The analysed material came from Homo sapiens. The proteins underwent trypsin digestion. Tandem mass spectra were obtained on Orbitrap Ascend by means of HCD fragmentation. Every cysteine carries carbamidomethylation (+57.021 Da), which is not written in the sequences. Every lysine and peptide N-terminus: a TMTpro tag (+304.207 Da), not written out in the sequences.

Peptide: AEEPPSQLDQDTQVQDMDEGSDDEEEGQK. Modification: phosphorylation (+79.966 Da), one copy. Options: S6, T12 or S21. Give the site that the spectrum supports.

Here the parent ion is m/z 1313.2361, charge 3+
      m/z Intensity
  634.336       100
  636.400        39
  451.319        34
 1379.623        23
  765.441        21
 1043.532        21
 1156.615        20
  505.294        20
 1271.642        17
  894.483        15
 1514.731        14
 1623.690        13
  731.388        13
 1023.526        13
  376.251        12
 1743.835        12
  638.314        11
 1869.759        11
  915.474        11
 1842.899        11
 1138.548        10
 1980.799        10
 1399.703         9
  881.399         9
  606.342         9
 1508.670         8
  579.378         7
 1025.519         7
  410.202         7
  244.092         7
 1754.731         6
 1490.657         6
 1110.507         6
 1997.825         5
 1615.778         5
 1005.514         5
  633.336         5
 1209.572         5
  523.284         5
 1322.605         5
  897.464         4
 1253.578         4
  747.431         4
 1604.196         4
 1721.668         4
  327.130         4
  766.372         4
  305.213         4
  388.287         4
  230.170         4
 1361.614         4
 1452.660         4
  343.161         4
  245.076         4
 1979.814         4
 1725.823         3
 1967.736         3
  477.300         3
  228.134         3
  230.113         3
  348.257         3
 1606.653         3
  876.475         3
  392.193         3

Position of the modification: S21. Written out: AEEPPSQLDQDTQVQDMDEGS[Phospho]DDEEEGQK. There is a fit between b12 at 1615.778, b13 at 1743.835 and b14 at 1842.899 and S21, and none between b12 at 1615.778, b13 at 1743.835 and b14 at 1842.899 and T12. S21 accounts for b7 at 1043.532, b8 at 1156.615 and b9 at 1271.642, which S6 cannot do.

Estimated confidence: very high
Peak identities: 451.319 [y1] | 579.378 [y2] | 636.400 [y3] | 765.441 [y4] | 894.483 [y5] | 1023.526 [y6] | 1138.548 [y7] | 1253.578 [y8] | 1606.653 [y11] | 1721.668 [y12] | 1967.736 [y14] | 376.251 [b1] | 505.294 [b2] | 634.336 [b3] | 731.388 [b4] | 915.474 [b6] | 1043.532 [b7] | 1156.615 [b8] | 1271.642 [b9] | 1399.703 [b10] | 1514.731 [b11] | 1615.778 [b12] | 1743.835 [b13] | 1842.899 [b14] | 747.431 [y4-H2O] | 876.475 [y5-H2O] | 1005.514 [y6-H2O] | 1322.605 [y9-H3PO4] | 1379.623 [y10-H3PO4] | 1508.670 [y11-H3PO4] | 1623.690 [y12-H3PO4] | 1754.731 [y13-H3PO4] | 1869.759 [y14-H3PO4] | 1997.825 [y15-H3PO4] | 897.464 [b6-H2O] | 1025.519 [b7-H2O] | 1725.823 [b13-H2O] | 348.257 [a1] | 477.300 [a2] | 606.342 [a3] | 228.134 [int QV] | 230.113 [int TQ] | 244.092 [int DQ] | 245.076 [int DE] | 343.161 [int VQD] | 410.202 [int PPSQ] | 523.284 [int PPSQL] | 638.314 [int PPSQLD] | 305.213 [whole tag]